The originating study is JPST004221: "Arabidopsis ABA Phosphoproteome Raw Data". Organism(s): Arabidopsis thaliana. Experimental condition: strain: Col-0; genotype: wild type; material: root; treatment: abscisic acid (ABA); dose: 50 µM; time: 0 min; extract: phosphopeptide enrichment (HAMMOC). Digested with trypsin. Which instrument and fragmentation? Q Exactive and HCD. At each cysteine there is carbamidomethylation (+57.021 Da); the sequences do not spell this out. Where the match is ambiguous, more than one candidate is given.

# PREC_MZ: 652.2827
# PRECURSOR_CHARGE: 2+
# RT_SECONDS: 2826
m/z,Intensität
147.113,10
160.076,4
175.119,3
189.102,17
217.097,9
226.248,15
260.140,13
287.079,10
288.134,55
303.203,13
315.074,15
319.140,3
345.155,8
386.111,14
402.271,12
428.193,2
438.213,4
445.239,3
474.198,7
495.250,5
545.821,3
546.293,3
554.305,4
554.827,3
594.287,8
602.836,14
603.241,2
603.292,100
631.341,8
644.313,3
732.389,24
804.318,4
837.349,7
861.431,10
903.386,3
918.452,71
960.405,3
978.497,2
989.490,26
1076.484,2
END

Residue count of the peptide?
A total of 12 residues.

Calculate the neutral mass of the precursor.
1302.551 Da, i.e. (m/z − 1.00728) × 2.

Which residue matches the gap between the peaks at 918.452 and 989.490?
Difference 71.038, in line with alanine (A) (residue mass 71.037).

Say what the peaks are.
147.11 y1 | 217.10 b2-H3PO4 | 287.08 a2 | 288.13 b3-H3PO4 | 303.20 y3 | 315.07 b2 | 345.16 b4-H3PO4 | 386.11 b3 | 402.27 y4 | 474.20 b5-H3PO4 | 495.25 y10^2 | 603.29 precursor-H3PO4^2 | 631.34 y6 | 732.39 y7 | 804.32 b8-H3PO4 | 861.43 y8 | 903.39 b9-H3PO4 | 918.45 y9 | 960.41 b10-H3PO4 | 989.49 y10

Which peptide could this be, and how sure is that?
S[Phospho]FAGETNDVGVK - near certain, 99%

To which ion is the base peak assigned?
The ion precursor-H3PO4^2 gives the peak at m/z 603.292; it corresponds to the whole peptide after loss of phosphoric acid.

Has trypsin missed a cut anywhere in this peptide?
No missed sites.

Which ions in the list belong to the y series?
y1, y3, y4, y6, y7, y8, y9 and y10.